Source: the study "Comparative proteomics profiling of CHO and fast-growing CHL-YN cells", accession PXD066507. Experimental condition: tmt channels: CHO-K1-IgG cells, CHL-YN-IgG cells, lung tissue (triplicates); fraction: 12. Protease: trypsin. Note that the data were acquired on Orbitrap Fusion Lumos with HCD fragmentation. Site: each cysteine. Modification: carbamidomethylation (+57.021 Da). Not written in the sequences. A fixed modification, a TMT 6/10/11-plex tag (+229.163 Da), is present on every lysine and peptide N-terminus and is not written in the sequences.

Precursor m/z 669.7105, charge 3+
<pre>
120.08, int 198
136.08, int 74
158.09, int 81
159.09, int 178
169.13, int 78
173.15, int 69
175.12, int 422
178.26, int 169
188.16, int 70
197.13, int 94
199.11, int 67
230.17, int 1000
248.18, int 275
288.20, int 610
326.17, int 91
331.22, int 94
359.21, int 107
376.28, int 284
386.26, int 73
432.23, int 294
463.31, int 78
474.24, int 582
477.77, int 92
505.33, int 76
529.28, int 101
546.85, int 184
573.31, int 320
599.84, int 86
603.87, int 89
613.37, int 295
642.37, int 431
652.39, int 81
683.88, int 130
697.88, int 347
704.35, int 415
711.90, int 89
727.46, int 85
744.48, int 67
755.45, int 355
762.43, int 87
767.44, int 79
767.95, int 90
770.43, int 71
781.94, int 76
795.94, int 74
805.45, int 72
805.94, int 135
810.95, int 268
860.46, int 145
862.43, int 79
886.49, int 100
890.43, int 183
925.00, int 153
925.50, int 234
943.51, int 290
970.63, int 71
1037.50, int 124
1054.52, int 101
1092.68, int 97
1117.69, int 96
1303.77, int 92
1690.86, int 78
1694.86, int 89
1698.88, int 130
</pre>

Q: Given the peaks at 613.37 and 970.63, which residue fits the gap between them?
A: For a gap of 357.26, the match is lysine (K) with a TMT 6/10/11-plex tag, with residue mass 357.26.

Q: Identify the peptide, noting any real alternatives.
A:
1) EDVMWFKPVELR	99%

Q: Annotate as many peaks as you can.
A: 120.08 = imm(F); 158.09 = y1-NH3; 159.09 = imm(W); 169.13 = internal PV-CO; 175.12 = y1; 197.13 = internal PV; 230.17 = tag ion; 288.20 = y2; 326.17 = internal PVE; 331.22 = a1; 359.21 = b1; 474.24 = b2; 505.33 = internal FK; 573.31 = b3; 613.37 = y5; 652.39 = y8²⁺; 697.88 = b7²⁺; 704.35 = b4; 767.44 = y10²⁺; 767.95 = y10²⁺ isotope; 795.94 = b9²⁺; 860.46 = b10²⁺; 862.43 = a5; 890.43 = b5; 970.63 = y6; 1037.50 = b6; 1117.69 = y7; 1303.77 = y8

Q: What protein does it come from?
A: Pre-rRNA-processing protein TSR1 homolog (Tsr1, A0A9J7GF57), residues 801 to 812; number of other genes with the same peptide: 2.

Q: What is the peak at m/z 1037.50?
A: The ion b6 accounts for m/z 1037.50: the first 6 residues (EDVMWF), charge 1+.

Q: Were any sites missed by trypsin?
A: Count: 0.

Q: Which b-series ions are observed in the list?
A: b1, b2, b3, b4, b5, b6, b7, b9 and b10.